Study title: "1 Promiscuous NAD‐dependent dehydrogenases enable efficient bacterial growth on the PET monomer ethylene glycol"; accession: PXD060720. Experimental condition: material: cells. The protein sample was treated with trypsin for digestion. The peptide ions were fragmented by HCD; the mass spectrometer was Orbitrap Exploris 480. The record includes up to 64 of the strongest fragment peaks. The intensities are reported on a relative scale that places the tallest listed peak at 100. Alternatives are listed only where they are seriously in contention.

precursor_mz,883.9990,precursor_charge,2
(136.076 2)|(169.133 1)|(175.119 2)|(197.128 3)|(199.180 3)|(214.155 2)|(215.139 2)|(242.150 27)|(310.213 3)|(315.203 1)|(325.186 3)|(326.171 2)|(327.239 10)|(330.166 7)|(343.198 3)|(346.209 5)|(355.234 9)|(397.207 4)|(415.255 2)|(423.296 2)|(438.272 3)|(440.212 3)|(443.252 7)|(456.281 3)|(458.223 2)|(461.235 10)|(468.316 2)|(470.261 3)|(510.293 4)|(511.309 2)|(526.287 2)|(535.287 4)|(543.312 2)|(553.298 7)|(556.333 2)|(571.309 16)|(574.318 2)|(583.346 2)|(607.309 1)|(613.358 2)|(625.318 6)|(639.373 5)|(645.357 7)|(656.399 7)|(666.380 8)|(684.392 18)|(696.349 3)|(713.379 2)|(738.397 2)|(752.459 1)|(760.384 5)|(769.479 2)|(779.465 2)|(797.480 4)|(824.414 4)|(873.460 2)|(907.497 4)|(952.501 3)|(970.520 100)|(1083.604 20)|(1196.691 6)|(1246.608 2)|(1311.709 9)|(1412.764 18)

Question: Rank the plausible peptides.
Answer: AGLITDLIPLDAIDAQK - 99%

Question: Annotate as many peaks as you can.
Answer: 346.209 is y3, 461.235 is y4, 574.318 is y5, 645.357 is y6, 760.384 is y7, 873.460 is y8, 970.520 is y9, 1083.604 is y10, 1196.691 is y11, 1311.709 is y12, 1412.764 is y13, 242.150 is b3, 355.234 is b4, 456.281 is b5, 571.309 is b6, 684.392 is b7, 797.480 is b8, 952.501 is y9-H2O, 438.272 is b5-H2O, 553.298 is b6-H2O, 666.380 is b7-H2O, 779.465 is b8-H2O, 214.155 is a3, 327.239 is a4, 543.312 is a6, 656.399 is a7, 769.479 is a8, 197.128 is IT-H2O internal, 215.139 is IT internal, 326.171 is PLD internal, 330.166 is ITD internal, 397.207 is PLDA internal, 443.252 is LITD internal, 510.293 is PLDAI internal, 625.318 is PLDAID internal

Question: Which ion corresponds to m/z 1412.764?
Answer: The m/z 1412.764 peak is y13, meaning the last 13 residues (TDLIPLDAIDAQK), charge 1+.

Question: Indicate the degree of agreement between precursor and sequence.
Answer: Taking 883.9986 as the calculated m/z, the error equals +0.5 ppm.

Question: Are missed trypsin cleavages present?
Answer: Zero.